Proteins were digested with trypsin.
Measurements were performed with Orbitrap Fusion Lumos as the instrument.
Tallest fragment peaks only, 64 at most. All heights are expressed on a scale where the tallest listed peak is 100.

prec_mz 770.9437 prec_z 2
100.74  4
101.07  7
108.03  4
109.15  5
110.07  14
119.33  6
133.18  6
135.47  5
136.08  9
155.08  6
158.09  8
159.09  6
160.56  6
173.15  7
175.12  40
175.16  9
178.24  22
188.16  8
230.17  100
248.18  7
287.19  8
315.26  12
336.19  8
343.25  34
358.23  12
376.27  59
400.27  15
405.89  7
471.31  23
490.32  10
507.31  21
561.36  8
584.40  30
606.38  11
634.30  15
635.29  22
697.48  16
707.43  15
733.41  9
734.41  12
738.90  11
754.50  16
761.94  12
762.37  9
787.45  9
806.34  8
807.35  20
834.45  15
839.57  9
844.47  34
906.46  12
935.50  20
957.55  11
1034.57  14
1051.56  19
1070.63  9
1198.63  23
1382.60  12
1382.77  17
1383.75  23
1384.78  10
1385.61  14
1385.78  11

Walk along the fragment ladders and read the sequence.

The precursor sits at m/z 770.9437 with charge 2+, so the neutral mass is 1539.873 Da.

y series, C-terminal residue first, counted from water plus a proton (19.018):
y1 376.27: +357.25 = K(+229.16)
y2 507.31: +131.04 = M
y3 606.38: +99.07 = V
y4 707.43: +101.05 = T
y(n) 1051.56: +344.13 = unidentified residues
y(n) 1198.63: +147.07 = F
Gap between the last y ion and the whole peptide (MH+): 342.25 = L/I with the terminal +229.16

b ladder as read from the N-terminus, with a proton (1.007) as the base:
b1 343.25: +342.24 = L/I with the terminal +229.16
b2 490.32: +147.07 = F
b(n) 834.45: +344.13 = unidentified residues
b(n) 935.50: +101.05 = T
b(n) 1034.57: +99.07 = V
Gap between the last b ion and the whole peptide (MH+, less water): 488.30 = a gap that fits K(+229.16) + M (order open)

These singly charged ions give only part of the sequence: (tmt)-LF(344.13 Da)TVMK(tmt). L = Leu or Ile.

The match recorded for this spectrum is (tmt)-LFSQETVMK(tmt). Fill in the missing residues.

344.13: SQE, 344.133 by calculation
Whole peptide: calculated 1539.874 Da, measured 1539.873.

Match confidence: very high
Explained peaks:
- whole tag, 230.17
- y1+, 376.27
- b1+, 343.25
- y8+, 1198.63
- y2+, 507.31
- b6+, 935.50
- y7+, 1051.56
- y4+, 707.43
- b5+, 834.45
- b7+, 1034.57
- a1+, 315.26
- precursor-H2O++, 761.94
- y3+, 606.38
- b2+, 490.32
- imm. Q, 101.07
Probable second peptide in the scan: (tmt)-GLALLGPENAK(tmt) (2+, m/z 770.98): b2+ 400.27, b3+ 471.31, y3+ 561.36, b4+ 584.40, b5+ 697.48, b6+ 754.50, y5+ 787.45, y6+ 844.47, y7+ 957.55, y8+ 1070.63